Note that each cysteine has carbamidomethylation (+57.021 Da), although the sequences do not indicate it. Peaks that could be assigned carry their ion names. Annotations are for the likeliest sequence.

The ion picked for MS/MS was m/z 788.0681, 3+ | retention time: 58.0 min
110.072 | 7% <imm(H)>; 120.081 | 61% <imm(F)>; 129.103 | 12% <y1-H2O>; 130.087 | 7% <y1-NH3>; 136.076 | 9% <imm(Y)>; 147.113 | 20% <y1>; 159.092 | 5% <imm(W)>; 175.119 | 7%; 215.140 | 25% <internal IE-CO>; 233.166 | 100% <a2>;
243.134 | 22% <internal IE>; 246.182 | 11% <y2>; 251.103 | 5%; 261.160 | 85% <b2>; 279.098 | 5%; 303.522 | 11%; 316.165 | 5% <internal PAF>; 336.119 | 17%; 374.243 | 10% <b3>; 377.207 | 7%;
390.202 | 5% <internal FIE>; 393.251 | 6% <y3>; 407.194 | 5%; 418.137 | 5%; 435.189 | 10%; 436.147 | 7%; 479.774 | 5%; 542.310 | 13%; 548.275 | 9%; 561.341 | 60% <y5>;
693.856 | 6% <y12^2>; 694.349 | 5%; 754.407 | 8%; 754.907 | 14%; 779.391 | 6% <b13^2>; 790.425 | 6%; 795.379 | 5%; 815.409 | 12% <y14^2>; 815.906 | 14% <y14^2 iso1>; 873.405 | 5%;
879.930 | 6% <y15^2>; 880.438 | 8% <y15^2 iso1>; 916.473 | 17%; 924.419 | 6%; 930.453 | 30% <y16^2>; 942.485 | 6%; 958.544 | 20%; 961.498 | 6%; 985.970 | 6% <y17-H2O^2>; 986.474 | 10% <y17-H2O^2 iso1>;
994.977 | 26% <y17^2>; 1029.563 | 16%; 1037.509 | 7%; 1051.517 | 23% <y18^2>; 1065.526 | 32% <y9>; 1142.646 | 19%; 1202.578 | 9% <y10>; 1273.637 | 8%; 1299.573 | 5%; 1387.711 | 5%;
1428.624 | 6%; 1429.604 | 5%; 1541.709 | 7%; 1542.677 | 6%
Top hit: LFIETEGWIAHPYEDPAFVK, probability 99%
Modifications: none; Monoisotopic mass: 2361.1681 Da; Precursor mass error: +6.1 ppm; Bond coverage: 13 of 19; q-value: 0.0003; From protein: Acireductone dioxygenase (mtnD, A0ABT6TFK9); Position in protein: 160-179; Neutral mass: 2361.182 Da; Order taken from the database: L1-F2, G7-W8, I9-A10, P12-Y13, E14-D15, P16-A17

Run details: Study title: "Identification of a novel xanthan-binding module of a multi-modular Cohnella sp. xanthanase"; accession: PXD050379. Sample origin: Cohnella sp. Recorded for this sample: strain: 56 VKM B-36720; genome: JAZDQE000000000; material: culture supernatant (secretome); extract: in-gel tryptic digest. Digestion protease: trypsin. Instrument = Q Exactive HF; fragmentation = HCD.